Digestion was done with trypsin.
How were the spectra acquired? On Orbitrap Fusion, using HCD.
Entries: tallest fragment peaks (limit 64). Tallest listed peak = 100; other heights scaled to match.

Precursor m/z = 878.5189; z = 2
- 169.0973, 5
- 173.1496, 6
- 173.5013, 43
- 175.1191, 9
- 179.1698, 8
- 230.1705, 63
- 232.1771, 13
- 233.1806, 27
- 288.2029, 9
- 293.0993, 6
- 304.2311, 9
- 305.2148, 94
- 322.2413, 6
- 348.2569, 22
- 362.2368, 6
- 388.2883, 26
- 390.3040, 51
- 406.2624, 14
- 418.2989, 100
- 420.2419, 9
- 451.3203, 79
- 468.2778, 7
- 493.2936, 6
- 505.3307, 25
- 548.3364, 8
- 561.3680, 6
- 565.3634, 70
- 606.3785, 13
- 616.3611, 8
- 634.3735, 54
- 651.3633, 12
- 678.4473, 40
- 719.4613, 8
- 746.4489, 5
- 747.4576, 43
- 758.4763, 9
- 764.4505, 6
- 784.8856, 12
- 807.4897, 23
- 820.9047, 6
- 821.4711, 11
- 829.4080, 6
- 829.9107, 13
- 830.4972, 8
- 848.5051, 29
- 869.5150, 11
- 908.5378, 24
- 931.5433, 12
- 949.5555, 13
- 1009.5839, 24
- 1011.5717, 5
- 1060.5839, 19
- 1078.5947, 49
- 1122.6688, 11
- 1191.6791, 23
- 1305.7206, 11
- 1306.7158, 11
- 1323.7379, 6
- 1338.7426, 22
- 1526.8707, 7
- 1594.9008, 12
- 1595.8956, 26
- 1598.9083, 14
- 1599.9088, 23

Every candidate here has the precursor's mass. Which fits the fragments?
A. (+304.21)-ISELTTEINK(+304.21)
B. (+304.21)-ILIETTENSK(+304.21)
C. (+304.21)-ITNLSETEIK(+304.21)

A. The b and y ion matches total 17 for A, 4 for B and 4 for C.

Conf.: firm
Identified fragments: y(1) +K(+304.21) 451.3203, y(2) +N 565.3634, y(3) +I 678.4473, y(4) +E 807.4897, y(5) +T 908.5378, y(6) +T 1009.5839, y(7) +L 1122.6688, y(9) +SE 1338.7426, b(1) +(+304.21)-I 418.2989, b(2) +S 505.3307, b(3) +E 634.3735, b(4) +L 747.4576, b(5) +T 848.5051, b(6) +T 949.5555, b(7) +E 1078.5947, b(8) +I 1191.6791, b(9) +N 1305.7206, y(2)-NH3 548.3364, b(3)-H2O 616.3611, b(5)-H2O 830.4972, b(6)-H2O 931.5433, b(7)-H2O 1060.5839, a(1) 390.3040, a(3) 606.3785, a(4) 719.4613, precursor-H2O++ 869.5150, intact tag 305.2148, b(9) isotope 1306.7158